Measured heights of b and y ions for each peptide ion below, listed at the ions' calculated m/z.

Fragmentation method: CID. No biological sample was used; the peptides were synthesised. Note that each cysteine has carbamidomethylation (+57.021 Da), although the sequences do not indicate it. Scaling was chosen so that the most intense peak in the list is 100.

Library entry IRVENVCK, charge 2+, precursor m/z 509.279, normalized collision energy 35
147.113;3 [y1+]  270.192;6 [b2+]  307.143;44 [y2+]  325.152;1 [y5++]
356.211;8 [b6++]  369.261;3 [b3+]  406.212;6 [y3+]  436.226;1 [b7++]
452.737;3 [y7++]  498.303;23 [b4+]  520.255;13 [y4+]  612.346;29 [b5+]
649.297;4 [y5+]  711.415;100 [b6+]  748.366;18 [y6+]  871.445;57 [b7+]

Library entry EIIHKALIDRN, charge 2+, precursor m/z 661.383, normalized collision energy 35
243.134;3 [b2+]  289.162;23 [y2+]  311.190;1 [b5++]  315.682;1 [y5++]
351.201;1 [y6++]  356.218;1 [b3+]  403.250;1 [b7++]  404.189;11 [y3+]
415.248;5 [y7++]  483.778;61 [y8++]  493.277;21 [b4+]  517.273;18 [y4+]
517.306;18 [b9++]  540.320;38 [y9++]  595.356;25 [b10++]  596.862;18 [y10++]
621.372;22 [b5+]  630.357;36 [y5+]  692.409;10 [b6+]  701.394;100 [y6+]
805.493;8 [b7+]  829.489;63 [y7+]  918.577;7 [b8+]  966.548;28 [y8+]
1033.604;17 [b9+]  1079.632;7 [y9+]  1189.705;1 [b10+]  1192.716;1 [y10+]

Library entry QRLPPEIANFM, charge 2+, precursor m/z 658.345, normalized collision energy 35
285.167;11 [b2+]  297.127;16 [y2+]  361.203;3 [b6++]  398.251;15 [b3+]
411.170;6 [y3+]  417.745;6 [b7++]  453.264;5 [b8++]  482.207;15 [y4+]
495.304;6 [b4+]  510.285;29 [b9++]  583.819;100 [b10++]  592.357;12 [b5+]
594.316;46 [y10++]  595.291;21 [y5+]  721.399;6 [b6+]  724.333;2 [y6+]
821.386;4 [y7+]  834.483;20 [b7+]  905.520;21 [b8+]  918.439;22 [y8+]
1019.563;21 [b9+]  1031.523;8 [y9+]  1166.632;3 [b10+]  1187.624;1 [y10+]

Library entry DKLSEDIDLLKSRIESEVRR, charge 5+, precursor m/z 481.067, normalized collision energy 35
144.101;1 [y3+++]  166.114;1 [y2++]  175.119;4 [y1+]  179.110;1 [b3++]
187.115;1 [y4+++]  215.648;36 [y3++]  216.126;36 [y5+++]  244.129;5 [b2+]
259.140;1 [y6+++]  280.169;1 [y4++]  287.148;1 [b5++]  323.685;5 [y5++]
331.220;1 [y2+]  344.661;3 [b6++]  348.868;1 [y8+++]  357.213;5 [b3+]
377.879;1 [y9+++]  388.206;1 [y6++]  401.203;16 [b7++]  420.577;18 [y10+++]
424.234;1 [b11+++]  444.245;2 [b4+]  458.272;100 [y11+++]  458.717;100 [b8++]
495.967;43 [y12+++]  505.279;1 [b13+++]  515.259;1 [b9++]  522.799;2 [y8++]
542.974;1 [b14+++]  559.331;2 [y4+]  566.315;3 [y9++]  572.004;21 [y14+++]
573.288;5 [b5+]  630.363;2 [y10++]  646.363;2 [y5+]  658.013;31 [b17+++]
682.371;23 [y17+++]  686.905;3 [y11++]  688.315;25 [b6+]  691.035;1 [b18+++]
720.066;1 [y18+++]  743.069;1 [b19+++]  743.447;1 [y12++]  757.415;1 [b13++]
762.764;1 [y19+++]  775.406;1 [y6+]  801.399;3 [b7+]  857.502;1 [y14++]
878.478;1 [b15++]  888.490;1 [y7+]  916.426;5 [b8+]  921.994;1 [b16++]
1029.510;1 [b9+]  1044.591;1 [y8+]  1142.594;1 [b10+]  1143.642;1 [y19++]
1259.718;1 [y10+]  1270.689;1 [b11+]

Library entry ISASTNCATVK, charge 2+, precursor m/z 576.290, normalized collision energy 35
201.123;25 [b2+]  246.181;8 [y2+]  272.160;7 [b3+]  347.229;19 [y3+]
359.193;8 [b4+]  397.197;5 [y7++]  418.266;12 [y4+]  440.713;10 [y8++]
460.240;5 [b5+]  476.232;71 [y9++]  519.748;37 [y10++]  692.340;45 [y6+]
734.314;2 [b7+]  793.387;47 [y7+]  805.351;4 [b8+]  880.419;71 [y8+]
906.399;4 [b9+]  951.456;100 [y9+]  1005.467;9 [b10+]  1038.488;28 [y10+]

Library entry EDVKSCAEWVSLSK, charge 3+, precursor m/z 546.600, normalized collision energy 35
174.118;1 [y3++]  217.634;2 [y4++]  234.145;10 [y2+]  245.077;4 [b2+]
267.168;7 [y5++]  280.140;2 [b5++]  344.145;3 [b3+]  347.229;12 [y3+]
360.155;40 [b6++]  360.208;40 [y6++]  395.674;3 [b7++]  424.729;12 [y7++]
434.261;87 [y4+]  460.195;14 [b8++]  460.248;14 [y8++]  472.240;5 [b4+]
533.329;76 [y5+]  540.263;14 [y9++]  553.235;2 [b9++]  559.272;1 [b5+]
583.779;10 [y10++]  602.769;4 [b10++]  646.285;1 [b11++]  647.827;21 [y11++]
697.361;13 [y12++]  719.303;100 [b6+]  719.409;100 [y6+]  746.343;5 [b13++]
754.874;4 [y13++]  790.340;2 [b7+]  848.451;25 [y7+]  919.383;6 [b8+]
919.488;6 [y8+]  1079.519;1 [y9+]  1105.462;1 [b9+]

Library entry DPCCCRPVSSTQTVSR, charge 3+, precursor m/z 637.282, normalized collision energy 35
181.113;1 [y3++]  213.087;2 [b2+]  231.637;1 [y4++]  262.151;3 [y2+]
346.190;2 [y6++]  361.219;6 [y3+]  373.118;11 [b3+]  389.706;1 [y7++]
425.144;11 [b6++]  433.222;1 [y8++]  462.267;22 [y4+]  473.670;4 [b7++]
482.757;1 [y9++]  523.204;32 [b8++]  531.283;12 [y10++]  533.148;8 [b4+]
566.720;100 [b9++]  590.326;21 [y5+]  609.333;35 [y11++]  610.236;11 [b10++]
660.760;8 [b11++]  689.349;52 [y12++]  691.373;14 [y6+]  693.179;5 [b5+]
724.789;8 [b12++]  769.364;97 [y13++]  775.313;3 [b13++]  778.405;15 [y7+]
824.847;3 [b14++]  849.280;93 [b6+]  849.379;93 [y14++]  865.437;28 [y8+]
868.363;3 [b15++]  897.906;2 [y15++]  946.333;1 [b7+]  964.506;3 [y9+]
1045.401;3 [b8+]  1061.559;9 [y10+]  1132.433;2 [b9+]  1219.465;1 [b10+]
1320.513;1 [b11+]  1448.572;1 [b12+]

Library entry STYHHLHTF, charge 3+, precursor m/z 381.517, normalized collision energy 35
166.086;7 [y1+]  189.087;12 [b2+]  245.108;1 [b4++]  259.142;1 [y4++]
267.134;9 [y2+]  313.638;2 [b5++]  327.672;9 [y5++]  352.150;5 [b3+]
396.201;5 [y6++]  438.709;13 [b7++]  477.733;100 [y7++]  489.209;18 [b4+]
489.233;18 [b8++]  517.277;3 [y4+]  528.257;19 [y8++]  626.268;1 [b5+]
654.336;5 [y5+]  739.352;1 [b6+]  791.395;1 [y6+]  876.411;1 [b7+]

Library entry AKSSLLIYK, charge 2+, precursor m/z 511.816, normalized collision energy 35
147.113;1 [y1+]  200.139;16 [b2+]  244.147;1 [b5++]  287.171;2 [b3+]
310.176;7 [y2+]  357.231;1 [b7++]  374.203;1 [b4+]  412.250;1 [y7++]
423.260;3 [y3+]  476.297;9 [y8++]  487.287;2 [b5+]  536.344;3 [y4+]
600.372;3 [b6+]  649.428;3 [y5+]  713.456;8 [b7+]  736.460;14 [y6+]
823.492;100 [y7+]  876.519;6 [b8+]  951.587;1 [y8+]

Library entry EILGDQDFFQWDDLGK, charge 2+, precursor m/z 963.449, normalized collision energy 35
317.218;5 [y3+]  356.218;1 [b3+]  413.239;1 [b4+]  432.245;9 [y4+]
504.743;1 [y8++]  528.266;4 [b5+]  547.272;23 [y5+]  578.277;1 [y9++]
656.325;4 [b6+]  699.820;3 [y11++]  733.352;57 [y6+]  757.333;2 [y12++]
771.352;5 [b7+]  785.844;7 [y13++]  842.386;100 [y14++]  861.410;40 [y7+]
918.420;12 [b8+]  1008.479;60 [y8+]  1065.489;12 [b9+]  1155.547;32 [y9+]
1193.547;15 [b10+]  1270.574;34 [y10+]  1379.627;10 [b11+]  1398.632;14 [y11+]
1494.654;6 [b12+]  1513.659;8 [y12+]  1570.681;28 [y13+]  1609.681;6 [b13+]
1683.765;5 [y14+]  1722.765;9 [b14+]  1779.786;3 [b15+]  1796.849;1 [y15+]

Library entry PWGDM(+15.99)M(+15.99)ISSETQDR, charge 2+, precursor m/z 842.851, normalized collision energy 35
284.139;28 [b2+]  290.146;7 [y2+]  341.161;8 [b3+]  418.204;6 [y3+]
456.188;48 [b4+]  468.225;2 [y8++]  519.252;41 [y4+]  541.743;1 [y9++]
603.223;11 [b5+]  615.260;3 [y10++]  648.295;16 [y5+]  701.285;4 [y12++]
735.327;41 [y6+]  750.259;12 [b6+]  794.324;53 [y13++]  822.359;100 [y7+]
863.343;19 [b7+]  935.443;23 [y8+]  950.375;12 [b8+]  1037.407;4 [b9+]
1082.478;18 [y9+]  1166.449;20 [b10+]  1229.514;53 [y10+]  1267.497;3 [b11+]
1344.541;9 [y11+]  1395.556;2 [b12+]  1401.562;80 [y12+]  1510.583;18 [b13+]
1587.641;2 [y13+]

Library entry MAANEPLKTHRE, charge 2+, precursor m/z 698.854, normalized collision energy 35
203.085;2 [b2+]  274.122;6 [b3+]  304.162;7 [y2+]  388.165;5 [b4+]
428.223;3 [b8++]  441.220;32 [y3+]  505.275;3 [y8++]  517.208;15 [b5+]
542.268;48 [y4+]  547.277;4 [b10++]  562.296;20 [y9++]  597.815;45 [y10++]
614.260;9 [b6+]  625.327;31 [b11++]  633.333;26 [y11++]  670.363;26 [y5+]
727.344;5 [b7+]  783.447;10 [y6+]  855.439;6 [b8+]  880.500;100 [y7+]
956.487;11 [b9+]  1009.543;18 [y8+]  1093.546;5 [b10+]  1123.585;10 [y9+]
1194.623;4 [y10+]  1249.647;5 [b11+]  1265.660;2 [y11+]